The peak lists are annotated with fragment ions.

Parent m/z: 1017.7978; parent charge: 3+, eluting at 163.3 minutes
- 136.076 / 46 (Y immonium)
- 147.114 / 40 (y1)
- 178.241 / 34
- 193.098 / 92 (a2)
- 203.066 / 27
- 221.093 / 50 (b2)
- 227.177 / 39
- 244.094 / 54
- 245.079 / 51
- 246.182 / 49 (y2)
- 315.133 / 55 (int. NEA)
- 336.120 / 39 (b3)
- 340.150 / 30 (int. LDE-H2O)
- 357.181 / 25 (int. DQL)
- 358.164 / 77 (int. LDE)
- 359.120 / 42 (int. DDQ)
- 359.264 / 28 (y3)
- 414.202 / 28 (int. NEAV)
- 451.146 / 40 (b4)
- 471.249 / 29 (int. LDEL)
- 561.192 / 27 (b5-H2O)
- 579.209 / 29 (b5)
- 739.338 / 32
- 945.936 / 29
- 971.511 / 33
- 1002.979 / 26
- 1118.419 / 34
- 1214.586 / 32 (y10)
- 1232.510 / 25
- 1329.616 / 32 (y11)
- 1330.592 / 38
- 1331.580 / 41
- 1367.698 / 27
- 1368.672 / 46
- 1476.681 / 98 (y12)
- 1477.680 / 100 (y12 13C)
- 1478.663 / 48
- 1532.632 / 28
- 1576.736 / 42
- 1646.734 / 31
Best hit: GYDDQLDELLNEAVFDEDHDEMVIVK (probable, 90%)
Modified residues: none
Molecular formula: C132H199N31O50S
Precursor mass error: +0.4 ppm
Bond coverage: 10 of 25
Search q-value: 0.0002
Source protein: GTP cyclohydrolase 1 (cat-4, Q19980)
Residues: 80-105
Species: Caenorhabditis elegans

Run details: The specimen is from Caenorhabditis elegans. Conditions of this sample: material: whole body; genotype: wild type; treatment: Pseudomonas lurida MYb11; time: 12 h post L4 (young adult); medium: peptone-free medium plates. The digestion used trypsin. Recorded with HCD fragmentation (instrument: Orbitrap Fusion Lumos).